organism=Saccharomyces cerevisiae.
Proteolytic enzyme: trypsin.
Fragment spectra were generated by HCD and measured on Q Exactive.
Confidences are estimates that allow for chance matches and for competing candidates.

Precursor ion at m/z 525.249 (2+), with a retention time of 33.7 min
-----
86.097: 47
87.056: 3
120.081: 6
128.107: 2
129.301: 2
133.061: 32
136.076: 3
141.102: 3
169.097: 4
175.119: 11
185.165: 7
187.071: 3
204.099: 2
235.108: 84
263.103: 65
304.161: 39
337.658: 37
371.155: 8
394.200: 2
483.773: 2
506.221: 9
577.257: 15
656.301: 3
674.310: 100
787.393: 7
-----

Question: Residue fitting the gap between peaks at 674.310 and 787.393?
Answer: A gap of 113.083 fits leucine or isoleucine (L/I), residue mass 113.084.

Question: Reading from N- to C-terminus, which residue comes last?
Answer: The residue is arginine (R).

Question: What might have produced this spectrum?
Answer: DFLPASDER (confidence 0.99)

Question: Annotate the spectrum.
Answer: 86.10 is imm L/I, 120.08 is imm F, 141.10 is int PA-CO, 169.10 is int PA, 175.12 is y1, 235.11 is a2, 263.10 is b2, 304.16 is y2, 337.66 is y6++, 371.16 is int PASD, 394.20 is y7++, 506.22 is y4, 577.26 is y5, 656.30 is y6-H2O, 674.31 is y6, 787.39 is y7

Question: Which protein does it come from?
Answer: Heterogeneous nuclear rnp K-like protein 2 (HEK2, P38199), residues 195 to 203.

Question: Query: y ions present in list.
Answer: y1, y2, y4, y5, y6 and y7.